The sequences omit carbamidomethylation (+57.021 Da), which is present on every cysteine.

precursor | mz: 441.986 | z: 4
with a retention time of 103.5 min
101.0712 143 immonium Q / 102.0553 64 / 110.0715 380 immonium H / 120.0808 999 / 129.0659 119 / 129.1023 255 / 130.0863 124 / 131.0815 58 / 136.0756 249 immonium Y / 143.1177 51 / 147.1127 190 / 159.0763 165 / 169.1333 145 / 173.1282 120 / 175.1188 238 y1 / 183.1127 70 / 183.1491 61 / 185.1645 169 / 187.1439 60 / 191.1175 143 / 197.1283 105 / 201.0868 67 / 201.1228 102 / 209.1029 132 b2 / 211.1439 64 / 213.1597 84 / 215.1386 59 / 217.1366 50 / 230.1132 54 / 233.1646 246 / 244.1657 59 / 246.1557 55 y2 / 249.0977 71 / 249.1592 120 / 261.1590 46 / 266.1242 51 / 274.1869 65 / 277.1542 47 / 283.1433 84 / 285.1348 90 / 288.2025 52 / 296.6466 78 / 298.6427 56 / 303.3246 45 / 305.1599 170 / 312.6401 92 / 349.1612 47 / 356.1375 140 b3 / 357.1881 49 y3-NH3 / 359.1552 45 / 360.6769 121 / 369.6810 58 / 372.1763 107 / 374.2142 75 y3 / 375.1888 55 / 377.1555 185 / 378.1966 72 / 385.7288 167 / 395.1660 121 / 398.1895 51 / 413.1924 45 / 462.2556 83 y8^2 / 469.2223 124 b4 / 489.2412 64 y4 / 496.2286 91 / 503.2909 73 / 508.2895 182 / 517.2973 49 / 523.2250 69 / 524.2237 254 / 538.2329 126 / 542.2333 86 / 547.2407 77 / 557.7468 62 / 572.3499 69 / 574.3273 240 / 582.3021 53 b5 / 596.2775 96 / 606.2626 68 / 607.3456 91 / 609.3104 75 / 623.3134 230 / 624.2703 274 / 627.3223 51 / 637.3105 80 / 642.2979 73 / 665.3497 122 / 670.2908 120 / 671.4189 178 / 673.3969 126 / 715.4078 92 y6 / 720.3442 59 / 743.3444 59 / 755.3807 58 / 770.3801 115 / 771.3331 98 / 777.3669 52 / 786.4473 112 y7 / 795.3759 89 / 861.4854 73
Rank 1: AHM(+15.99)LLPYHALIDQAR (99%)
Mods: oxidation on M3
Molecular formula: C79H125N23O21S
Calculated monoisotopic mass: 1763.9141 Da
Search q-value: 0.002

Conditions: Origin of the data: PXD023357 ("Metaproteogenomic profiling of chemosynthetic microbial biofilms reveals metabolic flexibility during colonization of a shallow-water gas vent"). The sample: organism: microbial mat metagenome (Epsilon- and Gammaproteobacteria); material: filamentous microbial biofilm; setting: shallow-water marine gas vent, about 3 m depth; extract: total protein, Laemmli buffer and urea, in-gel trypsin digest; method: label-free nanoLC-MS/MS, C18, Q Exactive HF, data-dependent acquisition. Protease: trypsin.